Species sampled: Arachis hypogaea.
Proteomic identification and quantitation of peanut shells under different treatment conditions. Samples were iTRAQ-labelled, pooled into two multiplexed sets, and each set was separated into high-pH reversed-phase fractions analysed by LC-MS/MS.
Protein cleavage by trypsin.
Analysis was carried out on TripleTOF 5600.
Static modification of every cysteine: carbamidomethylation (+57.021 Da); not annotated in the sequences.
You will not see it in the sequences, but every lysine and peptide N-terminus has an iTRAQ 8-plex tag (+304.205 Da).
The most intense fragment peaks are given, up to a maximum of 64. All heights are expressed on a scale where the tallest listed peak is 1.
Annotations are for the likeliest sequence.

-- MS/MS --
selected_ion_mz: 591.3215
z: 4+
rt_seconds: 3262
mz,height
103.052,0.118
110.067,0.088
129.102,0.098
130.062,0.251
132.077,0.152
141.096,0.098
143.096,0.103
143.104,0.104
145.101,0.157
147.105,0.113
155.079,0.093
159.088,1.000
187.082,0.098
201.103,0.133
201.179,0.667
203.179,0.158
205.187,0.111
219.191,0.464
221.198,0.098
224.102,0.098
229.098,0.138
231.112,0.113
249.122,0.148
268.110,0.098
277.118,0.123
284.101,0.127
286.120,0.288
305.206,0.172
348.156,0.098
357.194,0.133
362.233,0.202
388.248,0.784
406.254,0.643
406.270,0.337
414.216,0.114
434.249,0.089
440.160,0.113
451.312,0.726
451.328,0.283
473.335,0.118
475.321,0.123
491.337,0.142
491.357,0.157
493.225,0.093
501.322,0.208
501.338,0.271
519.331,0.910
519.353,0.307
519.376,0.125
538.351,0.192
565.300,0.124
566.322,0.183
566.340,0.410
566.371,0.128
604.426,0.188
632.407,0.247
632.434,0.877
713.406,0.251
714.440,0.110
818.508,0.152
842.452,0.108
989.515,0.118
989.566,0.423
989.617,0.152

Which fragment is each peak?
| m/z | ion |
|---|---|
| 159.088 | immonium W |
| 286.120 | internal-GPM |
| 406.254 | b1 |
| 451.312 | y1 |
| 491.357 | a2 |
| 501.338 | b2-H2O |
| 519.353 | b2 |
| 566.340 | y2 |
| 604.426 | a3 |
| 632.434 | b3 |
| 713.406 | y3 |
| 818.508 | b4 |
| 842.452 | y4 |
| 989.515 | y5 |
| 989.566 | b6 |

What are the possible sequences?
TIIWNGPMGVFEFDK 0.99